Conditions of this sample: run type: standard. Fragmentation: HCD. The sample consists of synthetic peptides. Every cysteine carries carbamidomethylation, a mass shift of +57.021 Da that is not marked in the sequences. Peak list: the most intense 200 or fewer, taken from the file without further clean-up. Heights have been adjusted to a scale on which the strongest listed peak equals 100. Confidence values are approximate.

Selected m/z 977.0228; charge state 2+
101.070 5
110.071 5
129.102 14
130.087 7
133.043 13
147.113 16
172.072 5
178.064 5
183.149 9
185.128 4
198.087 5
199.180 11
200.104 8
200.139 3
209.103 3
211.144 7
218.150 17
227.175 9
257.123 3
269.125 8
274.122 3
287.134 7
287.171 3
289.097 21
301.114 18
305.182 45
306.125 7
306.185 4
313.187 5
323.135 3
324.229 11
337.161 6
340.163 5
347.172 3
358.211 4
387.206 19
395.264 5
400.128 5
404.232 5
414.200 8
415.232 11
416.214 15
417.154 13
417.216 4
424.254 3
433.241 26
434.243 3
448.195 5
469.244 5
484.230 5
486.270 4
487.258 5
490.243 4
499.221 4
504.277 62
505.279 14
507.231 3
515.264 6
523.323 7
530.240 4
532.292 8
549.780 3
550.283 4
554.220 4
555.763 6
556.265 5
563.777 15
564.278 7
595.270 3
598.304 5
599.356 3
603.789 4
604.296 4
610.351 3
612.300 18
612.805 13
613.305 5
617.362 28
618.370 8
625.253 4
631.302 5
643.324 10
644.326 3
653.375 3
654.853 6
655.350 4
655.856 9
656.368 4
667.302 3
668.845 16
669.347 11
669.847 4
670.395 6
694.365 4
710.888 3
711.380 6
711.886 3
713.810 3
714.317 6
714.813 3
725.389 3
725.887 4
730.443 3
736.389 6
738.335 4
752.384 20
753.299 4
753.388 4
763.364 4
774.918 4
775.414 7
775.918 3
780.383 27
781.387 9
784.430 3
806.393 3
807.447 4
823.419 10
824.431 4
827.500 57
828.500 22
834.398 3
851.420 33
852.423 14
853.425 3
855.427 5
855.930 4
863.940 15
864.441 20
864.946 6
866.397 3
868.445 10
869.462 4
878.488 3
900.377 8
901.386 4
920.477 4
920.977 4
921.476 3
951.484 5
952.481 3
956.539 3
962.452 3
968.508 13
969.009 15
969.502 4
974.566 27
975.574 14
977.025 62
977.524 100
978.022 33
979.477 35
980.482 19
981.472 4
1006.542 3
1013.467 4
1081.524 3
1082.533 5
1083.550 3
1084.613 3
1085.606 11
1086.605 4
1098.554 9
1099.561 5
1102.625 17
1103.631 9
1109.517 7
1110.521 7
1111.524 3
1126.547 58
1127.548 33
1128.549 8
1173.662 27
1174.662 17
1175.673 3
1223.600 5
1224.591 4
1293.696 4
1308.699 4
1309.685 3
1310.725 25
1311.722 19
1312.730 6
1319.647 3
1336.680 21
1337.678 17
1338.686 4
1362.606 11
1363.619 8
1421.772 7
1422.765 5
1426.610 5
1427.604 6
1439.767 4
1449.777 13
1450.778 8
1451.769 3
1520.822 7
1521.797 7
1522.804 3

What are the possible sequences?
1) LLCQQHAQFPIIAQSAK 99%

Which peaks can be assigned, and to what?
101.07 [imm. Q] | 110.07 [imm. H] | 129.10 [y1-H2O] | 130.09 [y1-NH3] | 133.04 [imm. C(cam)] | 147.11 [y1] | 183.15 [int. PI-CO] | 185.13 [int. IA] | 199.18 [a2] | 200.10 [int. AQ] | 200.14 [y2-H2O] | 209.10 [int. HA] | 211.14 [int. PI] | 218.15 [y2] | 227.18 [b2] | 257.12 [int. QQ] | 269.13 [int. AQS-H2O] | 274.12 [int. LC] | 287.13 [int. AQS] | 287.17 [y3-H2O] | 289.10 [int. CQ] | 305.18 [y3] | 306.19 [y3 isotope] | 313.19 [int. IAQ] | 324.23 [int. PII] | 337.16 [int. QHA] | 347.17 [int. AQF] | 358.21 [int. FPI] | 387.21 [b3] | 395.26 [int. PIIA] | 415.23 [y4-H2O] | 416.21 [y4-NH3] | 417.15 [int. CQQ] | 417.22 [y4-NH3 isotope] | 433.24 [y4] | 434.24 [y4 isotope] | 484.23 [int. HAQF] | 486.27 [y5-H2O] | 490.24 [b8^2] | 504.28 [y5] | 505.28 [y5 isotope] | 515.26 [b4] | 523.32 [int. PIIAQ] | 530.24 [int. LCQQ] | 563.78 [b9^2] | 564.28 [b9^2 isotope] | 599.36 [y6-H2O] | 603.79 [b10-NH3^2] | 604.30 [b10-NH3^2 isotope] | 612.30 [b10^2] | 612.81 [b10^2 isotope] | 613.31 [b10^2 2nd isotope] | 617.36 [y6] | 618.37 [y6 isotope] | 643.32 [b5] | 644.33 [b5 isotope] | 668.85 [b11^2] | 669.35 [b11^2 isotope] | 669.85 [b11^2 2nd isotope] | 710.89 [y13-H2O^2] | 711.38 [y13-NH3^2] | 711.89 [y13-NH3^2 isotope] | 725.39 [b12^2] | 725.89 [b12^2 isotope] | 730.44 [y7] | 752.38 [a6] | 753.39 [a6 isotope] | 774.92 [y14-H2O^2] | 775.41 [y14-NH3^2] | 775.92 [y14-NH3^2 isotope] | 780.38 [b6] | 781.39 [b6 isotope] | 823.42 [a7] | 827.50 [y8] | 828.50 [y8 isotope] | 834.40 [b7-NH3] | 851.42 [b7] | 852.42 [b7 isotope] | 853.43 [b7 2nd isotope] | 855.43 [y15-NH3^2] | 855.93 [y15-NH3^2 isotope] | 863.94 [y15^2] | 864.44 [y15^2 isotope] | 864.95 [y15^2 2nd isotope] | 868.45 [b15^2] | 920.48 [y16^2] | 920.98 [y16^2 isotope] | 921.48 [y16^2 2nd isotope] | 951.48 [a8] | 952.48 [a8 isotope] | 962.45 [b8-NH3] | 968.51 [precursor-NH3^2] | 969.01 [precursor-NH3^2 isotope] | 974.57 [y9] | 975.57 [y9 isotope] | 977.03 [precursor^2] | 977.52 [precursor^2 isotope] | 978.02 [precursor^2 2nd isotope] | 979.48 [b8] | 980.48 [b8 isotope] | 1084.61 [y10-H2O] | 1085.61 [y10-NH3] | 1086.61 [y10-NH3 isotope] | 1098.55 [a9] | 1099.56 [a9 isotope] | 1102.63 [y10] | 1103.63 [y10 isotope] | 1109.52 [b9-NH3] | 1110.52 [b9-NH3 isotope] | 1111.52 [b9-NH3 2nd isotope] | 1126.55 [b9] | 1127.55 [b9 isotope] | 1128.55 [b9 2nd isotope] | 1173.66 [y11] | 1174.66 [y11 isotope] | 1175.67 [y11 2nd isotope] | 1223.60 [b10] | 1293.70 [y12-NH3] | 1310.73 [y12] | 1311.72 [y12 isotope] | 1312.73 [y12 2nd isotope] | 1319.65 [b11-NH3] | 1336.68 [b11] | 1337.68 [b11 isotope] | 1338.69 [b11 2nd isotope] | 1421.77 [a12] | 1422.77 [a12 isotope] | 1449.78 [b12] | 1450.78 [b12 isotope] | 1451.77 [b12 2nd isotope]

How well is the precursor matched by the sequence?
Compared with the calculated m/z (977.0224), the error amounts to +0.4 ppm.

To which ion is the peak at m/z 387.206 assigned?
Ion b3 is the peak at m/z 387.206: the first 3 residues (LLC), charge 1+.